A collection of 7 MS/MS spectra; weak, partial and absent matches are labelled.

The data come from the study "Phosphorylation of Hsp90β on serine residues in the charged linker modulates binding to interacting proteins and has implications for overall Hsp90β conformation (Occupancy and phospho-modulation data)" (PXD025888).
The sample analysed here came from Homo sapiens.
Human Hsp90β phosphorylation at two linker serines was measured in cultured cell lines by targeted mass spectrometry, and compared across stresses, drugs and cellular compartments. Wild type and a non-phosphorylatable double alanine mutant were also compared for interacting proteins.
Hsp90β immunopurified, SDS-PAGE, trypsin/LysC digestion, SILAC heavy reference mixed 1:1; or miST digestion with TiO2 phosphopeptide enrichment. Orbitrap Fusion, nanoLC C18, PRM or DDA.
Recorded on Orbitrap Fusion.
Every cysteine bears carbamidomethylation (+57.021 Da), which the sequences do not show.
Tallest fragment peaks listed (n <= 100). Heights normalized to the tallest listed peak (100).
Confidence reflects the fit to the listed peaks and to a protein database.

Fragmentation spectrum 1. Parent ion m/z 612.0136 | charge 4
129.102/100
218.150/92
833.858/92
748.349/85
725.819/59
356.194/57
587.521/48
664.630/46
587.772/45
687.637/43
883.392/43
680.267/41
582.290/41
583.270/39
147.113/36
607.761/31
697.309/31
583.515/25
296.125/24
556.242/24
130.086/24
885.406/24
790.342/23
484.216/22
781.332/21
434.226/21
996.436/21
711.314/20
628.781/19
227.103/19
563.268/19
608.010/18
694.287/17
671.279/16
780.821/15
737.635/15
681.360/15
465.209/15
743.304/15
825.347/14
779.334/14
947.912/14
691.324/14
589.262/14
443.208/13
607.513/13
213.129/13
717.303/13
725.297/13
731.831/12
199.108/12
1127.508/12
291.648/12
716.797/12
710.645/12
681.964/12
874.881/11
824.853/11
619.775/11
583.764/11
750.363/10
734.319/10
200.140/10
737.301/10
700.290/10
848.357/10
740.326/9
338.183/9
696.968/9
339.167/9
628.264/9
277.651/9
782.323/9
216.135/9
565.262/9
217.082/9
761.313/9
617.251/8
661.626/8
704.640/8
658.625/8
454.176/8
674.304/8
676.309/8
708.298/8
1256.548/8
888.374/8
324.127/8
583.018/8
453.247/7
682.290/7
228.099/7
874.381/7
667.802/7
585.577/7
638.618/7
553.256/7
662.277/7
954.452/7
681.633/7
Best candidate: KSAS[Phospho]PEVSEGHENQHGQESEAK [leaning]; or KS[Phospho]ASPEVSEGHENQHGQESEAK [doubtful]
Too few site-determining ions to place the modification firmly.
Ion assignments, assuming the first: [(147.11, "y1"), (218.15, "y2"), (434.23, "y4"), (563.27, "y5"), (691.32, "y6"), (748.35, "y7"), (885.41, "y8"), (443.21, "y8 2+"), (1127.51, "y10"), (1256.55, "y11"), (628.78, "y11 2+"), (697.31, "y12 2+"), (465.21, "y12 3+"), (725.82, "y13 2+"), (484.22, "y13 3+"), (790.34, "y14 2+"), (833.86, "y15 2+"), (556.24, "y15 3+"), (883.39, "y16 2+"), (589.26, "y16 3+"), (947.91, "y17 2+"), (996.44, "y18 2+"), (664.63, "y18 3+"), (216.14, "b2"), (680.27, "b6"), (779.33, "b7"), (716.80, "b13 2+"), (780.82, "b14 2+"), (585.58, "b16 3+"), (628.26, "b17 3+"), (671.28, "b18 3+"), (700.29, "b19 3+"), (743.30, "b20 3+"), (129.10, "y1-H2O"), (130.09, "y1-NH3"), (200.14, "y2-H2O"), (674.30, "y6-NH3"), (619.78, "y11-H2O 2+"), (717.30, "y13-NH3 2+"), (781.33, "y14-H2O 2+"), (824.85, "y15-H2O 2+"), (825.35, "y15-NH3 2+"), (874.38, "y16-H2O 2+"), (874.88, "y16-NH3 2+"), (199.11, "b2-NH3"), (356.19, "b4-H3PO4"), (453.25, "b5-H3PO4"), (582.29, "b6-H3PO4"), (291.65, "b6-H3PO4 2+"), (681.36, "b7-H3PO4"), (848.36, "b8-H2O"), (954.45, "b10-H3PO4"), (667.80, "b13-H3PO4 2+"), (731.83, "b14-H3PO4 2+"), (587.52, "precursor-H3PO4 4+"), (607.51, "precursor-H2O 4+"), (607.76, "precursor-NH3 4+"), (217.08, "int SE"), (227.10, "int PE"), (324.13, "int EGH"), (587.77, "precursor-H3PO4 4+ isotope"), (608.01, "precursor-NH3 4+ isotope")]

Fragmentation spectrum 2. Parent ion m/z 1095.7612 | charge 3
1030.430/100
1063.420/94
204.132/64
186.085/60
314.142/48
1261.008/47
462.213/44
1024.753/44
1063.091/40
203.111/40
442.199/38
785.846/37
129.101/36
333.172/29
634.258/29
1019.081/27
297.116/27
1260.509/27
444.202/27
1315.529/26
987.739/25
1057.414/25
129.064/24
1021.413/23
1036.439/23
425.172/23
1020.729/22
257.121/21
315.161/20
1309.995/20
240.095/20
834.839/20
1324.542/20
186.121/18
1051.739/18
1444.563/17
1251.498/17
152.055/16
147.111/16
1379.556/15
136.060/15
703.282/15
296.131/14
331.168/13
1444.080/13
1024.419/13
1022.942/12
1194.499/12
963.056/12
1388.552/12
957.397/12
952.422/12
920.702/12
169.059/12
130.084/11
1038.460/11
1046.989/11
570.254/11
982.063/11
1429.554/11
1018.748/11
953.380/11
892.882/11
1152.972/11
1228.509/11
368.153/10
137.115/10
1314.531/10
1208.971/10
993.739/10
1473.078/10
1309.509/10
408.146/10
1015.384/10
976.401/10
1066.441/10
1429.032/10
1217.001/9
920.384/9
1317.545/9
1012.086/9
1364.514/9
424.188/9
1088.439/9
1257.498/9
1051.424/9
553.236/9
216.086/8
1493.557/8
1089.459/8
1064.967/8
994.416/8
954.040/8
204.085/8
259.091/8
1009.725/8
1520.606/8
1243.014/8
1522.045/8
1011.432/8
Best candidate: GAGQQQSQEMMEVDRRVES[Phospho]EES[Phospho]GDEEGK [fairly confident]
Elemental formula: C121H199N39O60P2S2 | Share of listed intensity explained: 41% | Residues whose order the peaks leave open: G1-A2, S7-S22, G23-D24
Ion assignments: [(147.11, "y1"), (204.13, "y2"), (333.17, "y3"), (462.21, "y4"), (634.26, "y6"), (129.06, "b2"), (186.09, "b3"), (314.14, "b4"), (442.20, "b5"), (570.25, "b6"), (129.10, "y1-H2O"), (130.08, "y1-NH3"), (186.12, "y2-H2O"), (315.16, "y3-H2O"), (444.20, "y4-H2O"), (703.28, "y7-H3PO4"), (834.84, "y14-H3PO4 2+"), (1309.51, "y22-H3PO4 2+"), (296.13, "b4-H2O"), (297.12, "b4-NH3"), (424.19, "b5-H2O"), (425.17, "b5-NH3"), (1064.97, "b19-H3PO4 2+"), (1063.09, "precursor-H3PO4 3+"), (257.12, "int AGQ"), (1063.42, "precursor-H3PO4 3+ isotope"), (1310.00, "y22-H3PO4 2+ isotope")]

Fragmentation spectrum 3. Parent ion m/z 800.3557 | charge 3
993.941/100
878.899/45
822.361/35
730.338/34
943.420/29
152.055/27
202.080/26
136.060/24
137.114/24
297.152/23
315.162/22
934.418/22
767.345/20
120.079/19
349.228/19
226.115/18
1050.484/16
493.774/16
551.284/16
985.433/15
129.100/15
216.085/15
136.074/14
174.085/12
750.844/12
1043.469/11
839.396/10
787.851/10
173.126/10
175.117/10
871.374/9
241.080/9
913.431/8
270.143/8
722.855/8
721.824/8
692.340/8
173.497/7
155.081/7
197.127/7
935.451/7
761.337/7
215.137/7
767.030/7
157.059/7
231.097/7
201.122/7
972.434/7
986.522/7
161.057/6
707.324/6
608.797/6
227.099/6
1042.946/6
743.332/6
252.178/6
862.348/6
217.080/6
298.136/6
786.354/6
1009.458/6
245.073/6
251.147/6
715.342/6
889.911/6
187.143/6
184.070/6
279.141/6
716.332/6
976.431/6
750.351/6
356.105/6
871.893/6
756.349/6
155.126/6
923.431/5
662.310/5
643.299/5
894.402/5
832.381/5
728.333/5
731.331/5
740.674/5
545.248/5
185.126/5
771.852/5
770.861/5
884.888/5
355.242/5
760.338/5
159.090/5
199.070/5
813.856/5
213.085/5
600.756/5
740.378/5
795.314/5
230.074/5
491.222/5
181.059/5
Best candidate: NSITEIS[Phospho]DNEDDLLEYHRR [confident]
Elemental formula: C96H152N29O41P | Share of listed intensity explained: 47% | Residues whose order the peaks leave open: N1-S2, T4-E5, I6-S7, N9-E10, L13-R18
Ion assignments: [(175.12, "y1"), (493.77, "y7 2+"), (551.28, "y8 2+"), (608.80, "y9 2+"), (730.34, "y11 2+"), (787.85, "y12 2+"), (1042.95, "y16 2+"), (202.08, "b2"), (315.16, "b3"), (545.25, "b5"), (721.82, "y11-NH3 2+"), (822.36, "y13-H3PO4 2+"), (862.35, "y13-H2O 2+"), (878.90, "y14-H3PO4 2+"), (943.42, "y15-H3PO4 2+"), (993.94, "y16-H3PO4 2+"), (1050.48, "y17-H3PO4 2+"), (184.07, "b2-H2O"), (297.15, "b3-H2O"), (298.14, "b3-NH3"), (174.09, "a2"), (173.13, "int SI-CO"), (187.14, "int IT-CO"), (197.13, "int IT-H2O"), (201.12, "int SI"), (213.09, "int TE-H2O"), (215.14, "int IT"), (217.08, "int ED-CO"), (230.07, "int DN"), (231.10, "int TE"), (245.07, "int ED"), (136.07, "immonium Y")]

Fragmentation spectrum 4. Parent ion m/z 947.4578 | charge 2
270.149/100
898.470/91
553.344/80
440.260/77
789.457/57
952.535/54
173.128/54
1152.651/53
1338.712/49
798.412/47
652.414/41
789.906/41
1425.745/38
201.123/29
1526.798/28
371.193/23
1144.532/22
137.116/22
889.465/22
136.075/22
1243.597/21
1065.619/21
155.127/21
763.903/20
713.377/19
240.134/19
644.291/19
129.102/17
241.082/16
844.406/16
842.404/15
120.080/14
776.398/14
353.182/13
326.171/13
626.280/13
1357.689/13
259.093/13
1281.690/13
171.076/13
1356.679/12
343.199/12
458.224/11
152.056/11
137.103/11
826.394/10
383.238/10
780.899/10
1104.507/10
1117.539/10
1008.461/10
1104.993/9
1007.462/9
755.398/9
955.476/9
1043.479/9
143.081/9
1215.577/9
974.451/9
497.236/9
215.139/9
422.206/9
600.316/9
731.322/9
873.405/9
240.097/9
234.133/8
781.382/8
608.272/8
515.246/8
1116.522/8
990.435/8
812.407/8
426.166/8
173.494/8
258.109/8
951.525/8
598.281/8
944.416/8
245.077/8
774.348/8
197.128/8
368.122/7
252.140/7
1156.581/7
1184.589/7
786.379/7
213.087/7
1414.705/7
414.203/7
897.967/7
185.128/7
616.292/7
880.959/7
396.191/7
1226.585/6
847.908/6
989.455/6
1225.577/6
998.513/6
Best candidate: SLS[Phospho]TSGESLYHVLGLDK[Label:13C(6)15N(2)] [confident]
Elemental formula: C73[13C]6H129N18[15N]2O31P | Share of listed intensity explained: 55% | Residues whose order the peaks leave open: S1-L2, Y10-H11, L15-D16
Ion assignments: [(155.13, "y1"), (383.24, "y3"), (440.26, "y4"), (553.34, "y5"), (652.41, "y6"), (952.54, "y8"), (1065.62, "y9"), (1152.65, "y10"), (1281.69, "y11"), (1338.71, "y12"), (1425.75, "y13"), (713.38, "y13 2+"), (1526.80, "y14"), (763.90, "y14 2+"), (201.12, "b2"), (368.12, "b3"), (137.12, "y1-H2O"), (252.14, "y2-H2O"), (798.41, "y15-H3PO4 2+"), (371.19, "b4-H3PO4"), (458.22, "b5-H3PO4"), (515.25, "b6-H3PO4"), (644.29, "b7-H3PO4"), (731.32, "b8-H3PO4"), (844.41, "b9-H3PO4"), (1007.46, "b10-H3PO4"), (1144.53, "b11-H3PO4"), (1243.60, "b12-H3PO4"), (1356.68, "b13-H3PO4"), (173.13, "a2"), (898.47, "precursor-H3PO4 2+"), (136.08, "immonium Y"), (1008.46, "b10-H3PO4 isotope"), (1357.69, "b13-H3PO4 isotope")]

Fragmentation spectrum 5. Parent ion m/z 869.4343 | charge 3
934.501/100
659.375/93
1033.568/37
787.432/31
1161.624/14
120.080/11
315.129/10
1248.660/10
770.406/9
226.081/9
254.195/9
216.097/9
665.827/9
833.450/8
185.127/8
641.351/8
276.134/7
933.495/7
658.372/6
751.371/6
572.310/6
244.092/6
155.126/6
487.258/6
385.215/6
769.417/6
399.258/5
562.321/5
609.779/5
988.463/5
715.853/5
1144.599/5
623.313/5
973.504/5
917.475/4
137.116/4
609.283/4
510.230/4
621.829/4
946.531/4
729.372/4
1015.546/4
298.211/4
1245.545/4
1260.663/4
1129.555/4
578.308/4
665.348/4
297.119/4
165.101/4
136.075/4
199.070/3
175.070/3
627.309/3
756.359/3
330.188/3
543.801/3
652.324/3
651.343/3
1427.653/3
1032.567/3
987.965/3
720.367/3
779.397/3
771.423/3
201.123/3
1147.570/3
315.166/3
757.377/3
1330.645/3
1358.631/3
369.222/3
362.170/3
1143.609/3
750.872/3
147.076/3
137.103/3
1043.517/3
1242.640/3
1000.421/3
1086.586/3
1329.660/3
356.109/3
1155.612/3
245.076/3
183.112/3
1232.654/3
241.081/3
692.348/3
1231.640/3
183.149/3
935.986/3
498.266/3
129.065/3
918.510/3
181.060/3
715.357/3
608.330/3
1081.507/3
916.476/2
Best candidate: SSS[Phospho]APLIHGLSDLSQVFQPYTLR[Label:13C(6)15N(4)] [tentative]; or SSSAPLIHGLS[Phospho]DLSQVFQPYTLR[Label:13C(6)15N(4)] [doubtful]; or SS[Phospho]SAPLIHGLSDLSQVFQPYTLR[Label:13C(6)15N(4)] [doubtful]; or S[Phospho]SSAPLIHGLSDLSQVFQPYTLR[Label:13C(6)15N(4)] [doubtful]
Too few site-determining ions to place the modification firmly.
Ion assignments, assuming the first: [(185.13, "y1"), (298.21, "y2"), (399.26, "y3"), (562.32, "y4"), (659.38, "y5"), (330.19, "y5 2+"), (787.43, "y6"), (934.50, "y7"), (1033.57, "y8"), (1161.62, "y9"), (1248.66, "y10"), (935.99, "y16 2+"), (175.07, "b2"), (1245.55, "b12"), (1358.63, "b13"), (769.42, "y6-H2O"), (770.41, "y6-NH3"), (385.22, "y6-H2O 2+"), (917.48, "y7-NH3"), (1143.61, "y9-H2O"), (1144.60, "y9-NH3"), (572.31, "y9-H2O 2+"), (1231.64, "y10-NH3"), (244.09, "b3-H3PO4"), (315.13, "b4-H3PO4"), (1147.57, "b12-H3PO4"), (1260.66, "b13-H3PO4"), (1427.65, "b14-H2O"), (147.08, "a2"), (1330.65, "a13"), (183.11, "int LS-H2O"), (201.12, "int LS"), (216.10, "int SQ"), (276.13, "int FQ"), (315.17, "int SQV"), (362.17, "int PYT"), (120.08, "immonium F"), (136.08, "immonium Y"), (1232.65, "y10-NH3 isotope")]

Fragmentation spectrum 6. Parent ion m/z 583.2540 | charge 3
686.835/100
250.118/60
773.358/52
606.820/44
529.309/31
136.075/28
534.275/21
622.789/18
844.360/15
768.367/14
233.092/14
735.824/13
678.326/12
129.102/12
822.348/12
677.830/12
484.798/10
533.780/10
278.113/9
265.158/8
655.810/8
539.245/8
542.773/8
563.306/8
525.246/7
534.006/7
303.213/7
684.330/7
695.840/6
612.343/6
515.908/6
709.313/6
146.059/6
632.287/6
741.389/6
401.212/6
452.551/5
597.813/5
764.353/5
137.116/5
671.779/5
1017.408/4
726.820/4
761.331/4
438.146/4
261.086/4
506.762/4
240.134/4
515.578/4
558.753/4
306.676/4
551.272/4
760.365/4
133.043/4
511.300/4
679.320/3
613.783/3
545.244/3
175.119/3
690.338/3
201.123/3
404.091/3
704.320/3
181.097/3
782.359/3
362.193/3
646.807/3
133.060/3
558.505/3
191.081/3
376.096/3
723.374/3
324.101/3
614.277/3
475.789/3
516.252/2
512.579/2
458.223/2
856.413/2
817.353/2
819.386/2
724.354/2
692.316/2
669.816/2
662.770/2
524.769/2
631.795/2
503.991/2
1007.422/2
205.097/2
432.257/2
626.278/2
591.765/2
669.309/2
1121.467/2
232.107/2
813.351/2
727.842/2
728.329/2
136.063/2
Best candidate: NYCSLRDET[Phospho]PERK [confident]
Elemental formula: C68H111N22O28PS | Share of listed intensity explained: 51% | Residues whose order the peaks leave open: S4-T9, R12-K13
Ion assignments: [(303.21, "y2"), (432.26, "y3"), (529.31, "y4"), (265.16, "y4 2+"), (655.81, "y10 2+"), (735.82, "y11 2+"), (817.35, "y12 2+"), (545.24, "y12 3+"), (278.11, "b2"), (438.15, "b3"), (129.10, "y1-H2O"), (511.30, "y4-H2O"), (612.34, "y5-H3PO4"), (692.32, "y5-H2O"), (306.68, "y5-H3PO4 2+"), (741.39, "y6-H3PO4"), (856.41, "y7-H3PO4"), (506.76, "y8-H3PO4 2+"), (563.31, "y9-H3PO4 2+"), (606.82, "y10-H3PO4 2+"), (646.81, "y10-H2O 2+"), (686.84, "y11-H3PO4 2+"), (726.82, "y11-H2O 2+"), (768.37, "y12-H3PO4 2+"), (261.09, "b2-NH3"), (1121.47, "b9-H3PO4"), (250.12, "a2"), (201.12, "int SL"), (324.10, "int YC"), (133.04, "immonium C(cam)"), (136.08, "immonium Y")]

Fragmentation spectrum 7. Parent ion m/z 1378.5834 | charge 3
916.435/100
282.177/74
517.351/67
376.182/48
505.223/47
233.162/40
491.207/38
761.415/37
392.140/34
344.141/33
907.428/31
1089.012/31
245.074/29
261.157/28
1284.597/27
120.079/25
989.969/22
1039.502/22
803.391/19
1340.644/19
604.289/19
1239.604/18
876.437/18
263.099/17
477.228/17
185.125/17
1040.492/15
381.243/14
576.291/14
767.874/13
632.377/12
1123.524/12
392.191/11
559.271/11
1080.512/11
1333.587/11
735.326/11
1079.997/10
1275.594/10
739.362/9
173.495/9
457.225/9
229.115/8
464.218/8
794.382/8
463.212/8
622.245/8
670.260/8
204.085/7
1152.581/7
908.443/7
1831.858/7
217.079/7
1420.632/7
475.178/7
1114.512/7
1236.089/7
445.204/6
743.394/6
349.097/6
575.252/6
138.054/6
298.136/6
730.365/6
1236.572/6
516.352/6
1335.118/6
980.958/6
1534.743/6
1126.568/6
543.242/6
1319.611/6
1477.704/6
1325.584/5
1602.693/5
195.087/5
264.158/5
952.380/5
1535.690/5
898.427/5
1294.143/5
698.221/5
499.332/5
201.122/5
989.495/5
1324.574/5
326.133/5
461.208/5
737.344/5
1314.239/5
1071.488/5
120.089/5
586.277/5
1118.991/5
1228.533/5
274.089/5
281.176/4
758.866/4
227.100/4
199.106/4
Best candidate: IFDEVMGCFSDS[Phospho]PPQS[Phospho]PTFPEAGHTSLYDEDK[Label:13C(6)15N(2)]VPR[Label:13C(6)15N(4)] [leaning]; or IFDEVMGCFS[Phospho]DSPPQS[Phospho]PTFPEAGHTSLYDEDK[Label:13C(6)15N(2)]VPR[Label:13C(6)15N(4)] [doubtful]
Too few site-determining ions to place the modification firmly.
Ion assignments, assuming the first: [(185.13, "y1"), (282.18, "y2"), (381.24, "y3"), (517.35, "y4"), (632.38, "y5"), (761.42, "y6"), (876.44, "y7"), (1039.50, "y8"), (1152.58, "y9"), (1239.60, "y10"), (1340.64, "y11"), (1477.70, "y12"), (739.36, "y12 2+"), (1534.74, "y13"), (767.87, "y13 2+"), (803.39, "y14 2+"), (1831.86, "y16"), (916.44, "y16 2+"), (989.97, "y17 2+"), (1040.49, "y18 2+"), (1089.01, "y19 2+"), (1333.59, "y23 2+"), (261.16, "b2"), (376.18, "b3"), (505.22, "b4"), (604.29, "b5"), (735.33, "b6"), (952.38, "b8"), (499.33, "y4-H2O"), (743.39, "y6-H2O"), (730.37, "y12-H2O 2+"), (758.87, "y13-H2O 2+"), (794.38, "y14-H2O 2+"), (907.43, "y16-H2O 2+"), (980.96, "y17-H2O 2+"), (1080.00, "y19-H2O 2+"), (1080.51, "y19-NH3 2+"), (1123.52, "y20-H3PO4 2+"), (1236.09, "y22-H3PO4 2+"), (1284.60, "y23-H3PO4 2+"), (1324.57, "y23-H2O 2+"), (586.28, "b5-H2O"), (233.16, "a2"), (477.23, "a4"), (576.29, "a5"), (195.09, "int GH"), (199.11, "int PT"), (201.12, "int SL"), (217.08, "int DE-CO"), (227.10, "int PE"), (229.12, "int EV"), (245.07, "int DE"), (263.10, "int FD"), (298.14, "int PEA"), (326.13, "int DEV-H2O"), (344.14, "int DEV"), (349.10, "int MGC"), (392.14, "int FDE"), (445.20, "int FPEA"), (475.18, "int DEVM"), (491.21, "int FDEV"), (120.08, "immonium F"), (1236.57, "y22-H3PO4 2+ isotope")]